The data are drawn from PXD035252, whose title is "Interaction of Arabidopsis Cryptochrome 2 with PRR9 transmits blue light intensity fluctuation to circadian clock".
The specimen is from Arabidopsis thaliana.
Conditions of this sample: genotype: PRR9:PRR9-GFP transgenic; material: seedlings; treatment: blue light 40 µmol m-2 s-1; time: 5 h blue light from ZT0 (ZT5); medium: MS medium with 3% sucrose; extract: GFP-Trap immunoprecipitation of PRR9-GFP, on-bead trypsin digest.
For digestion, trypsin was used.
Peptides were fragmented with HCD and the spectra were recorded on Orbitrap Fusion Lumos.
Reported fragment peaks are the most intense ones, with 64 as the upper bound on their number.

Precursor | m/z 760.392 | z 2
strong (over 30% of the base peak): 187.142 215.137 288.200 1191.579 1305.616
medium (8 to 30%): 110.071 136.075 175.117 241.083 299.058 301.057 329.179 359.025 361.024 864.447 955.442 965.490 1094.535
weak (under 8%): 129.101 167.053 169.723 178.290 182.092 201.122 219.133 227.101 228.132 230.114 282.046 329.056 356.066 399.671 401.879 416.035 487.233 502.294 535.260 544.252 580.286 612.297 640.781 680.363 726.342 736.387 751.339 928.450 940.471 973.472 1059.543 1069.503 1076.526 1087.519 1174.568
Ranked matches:
* TINPETQRPYTIS	very high, 99%
Mods: none | Chemical formula: C66H106N18O23 | Calculated monoisotopic mass: 1518.7678 Da | Bond coverage: 8 of 12 | Specificity: one end was not made by the enzyme | Order not shown by the fragments: T1-I2, P9-T11, I12-S13
Ion assignments:
  136.075 imm(Y)
  187.142 a2
  201.122 y2-H2O
  215.137 b2
  219.133 y2
  227.101 internal PE
  228.132 internal IN
  329.179 b3
  580.286 y5
  736.387 y6
  864.447 y7
  940.471 b8
  965.490 y8
  1076.526 y9-H2O
  1094.535 y9
  1174.568 y10-NH3
  1191.579 y10
  1305.616 y11